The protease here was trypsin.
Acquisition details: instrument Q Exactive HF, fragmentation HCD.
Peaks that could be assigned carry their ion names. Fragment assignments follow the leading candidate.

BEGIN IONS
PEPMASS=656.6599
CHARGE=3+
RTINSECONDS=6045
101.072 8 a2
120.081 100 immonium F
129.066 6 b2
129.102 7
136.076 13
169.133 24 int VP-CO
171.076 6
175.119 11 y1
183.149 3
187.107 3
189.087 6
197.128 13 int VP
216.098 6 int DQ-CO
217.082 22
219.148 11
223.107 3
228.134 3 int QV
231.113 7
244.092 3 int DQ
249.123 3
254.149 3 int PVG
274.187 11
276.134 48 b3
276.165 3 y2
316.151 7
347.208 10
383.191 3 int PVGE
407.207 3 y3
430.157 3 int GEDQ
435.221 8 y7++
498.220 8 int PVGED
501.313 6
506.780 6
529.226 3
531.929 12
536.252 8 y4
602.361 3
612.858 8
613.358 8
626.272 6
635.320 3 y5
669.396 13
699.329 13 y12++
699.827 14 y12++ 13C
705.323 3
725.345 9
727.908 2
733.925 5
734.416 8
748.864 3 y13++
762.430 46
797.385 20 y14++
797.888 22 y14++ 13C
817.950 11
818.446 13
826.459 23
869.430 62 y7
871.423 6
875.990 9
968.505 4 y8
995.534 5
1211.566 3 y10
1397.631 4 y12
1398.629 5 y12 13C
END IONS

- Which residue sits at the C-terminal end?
  Arginine, symbol R.

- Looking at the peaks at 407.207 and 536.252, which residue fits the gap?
  The match is glutamate (E): gap 129.045, residue mass 129.043.

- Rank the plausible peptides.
  #1 AGFVPVGEDQVPHVEMTR: 0.99